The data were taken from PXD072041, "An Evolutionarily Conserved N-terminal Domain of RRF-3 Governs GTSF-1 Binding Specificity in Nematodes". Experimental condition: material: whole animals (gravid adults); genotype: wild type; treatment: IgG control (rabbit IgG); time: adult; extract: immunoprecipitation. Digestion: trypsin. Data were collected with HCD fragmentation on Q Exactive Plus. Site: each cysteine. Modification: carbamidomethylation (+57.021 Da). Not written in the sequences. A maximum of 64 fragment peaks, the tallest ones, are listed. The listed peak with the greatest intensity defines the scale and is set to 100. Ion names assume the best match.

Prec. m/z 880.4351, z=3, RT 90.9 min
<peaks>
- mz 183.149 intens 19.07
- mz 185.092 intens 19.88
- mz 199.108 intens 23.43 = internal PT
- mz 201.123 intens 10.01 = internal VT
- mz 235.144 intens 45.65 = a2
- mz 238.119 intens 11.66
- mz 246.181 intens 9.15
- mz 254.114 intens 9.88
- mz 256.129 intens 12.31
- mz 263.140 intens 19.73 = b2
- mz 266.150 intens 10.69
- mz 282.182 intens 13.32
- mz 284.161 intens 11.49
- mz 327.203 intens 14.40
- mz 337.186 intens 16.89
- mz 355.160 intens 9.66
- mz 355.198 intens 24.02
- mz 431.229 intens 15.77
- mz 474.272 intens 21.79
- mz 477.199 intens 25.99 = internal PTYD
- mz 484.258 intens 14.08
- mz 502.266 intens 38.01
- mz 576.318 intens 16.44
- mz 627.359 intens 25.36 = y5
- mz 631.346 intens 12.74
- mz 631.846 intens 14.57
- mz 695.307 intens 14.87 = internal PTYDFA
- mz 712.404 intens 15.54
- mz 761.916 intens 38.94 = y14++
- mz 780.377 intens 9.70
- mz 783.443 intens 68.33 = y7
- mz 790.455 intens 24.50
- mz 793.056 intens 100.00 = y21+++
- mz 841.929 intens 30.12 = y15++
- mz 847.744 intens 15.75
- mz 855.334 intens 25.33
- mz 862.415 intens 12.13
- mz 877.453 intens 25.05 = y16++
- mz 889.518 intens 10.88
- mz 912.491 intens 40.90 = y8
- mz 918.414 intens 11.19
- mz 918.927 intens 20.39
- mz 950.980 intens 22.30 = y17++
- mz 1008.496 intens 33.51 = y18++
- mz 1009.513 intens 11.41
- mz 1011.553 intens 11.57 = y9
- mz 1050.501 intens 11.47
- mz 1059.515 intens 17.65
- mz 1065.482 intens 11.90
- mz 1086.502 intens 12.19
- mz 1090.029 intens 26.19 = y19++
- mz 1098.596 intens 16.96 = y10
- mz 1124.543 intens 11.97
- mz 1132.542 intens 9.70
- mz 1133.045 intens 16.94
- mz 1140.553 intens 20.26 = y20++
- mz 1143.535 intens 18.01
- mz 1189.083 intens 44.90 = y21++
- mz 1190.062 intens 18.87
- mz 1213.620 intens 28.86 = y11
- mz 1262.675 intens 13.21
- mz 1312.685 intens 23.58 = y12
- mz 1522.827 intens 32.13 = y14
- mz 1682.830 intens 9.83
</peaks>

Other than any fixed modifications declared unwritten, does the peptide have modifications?
None to report.

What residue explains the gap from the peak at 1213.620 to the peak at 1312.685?
The match is valine (V): gap 99.065, residue mass 99.068.

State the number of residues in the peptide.
The peptide has 23 residues.

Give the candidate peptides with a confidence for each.
VYPTYDFACPIVDSVEGVTHTLR
Estimated confidence: 99%
Other candidates: none found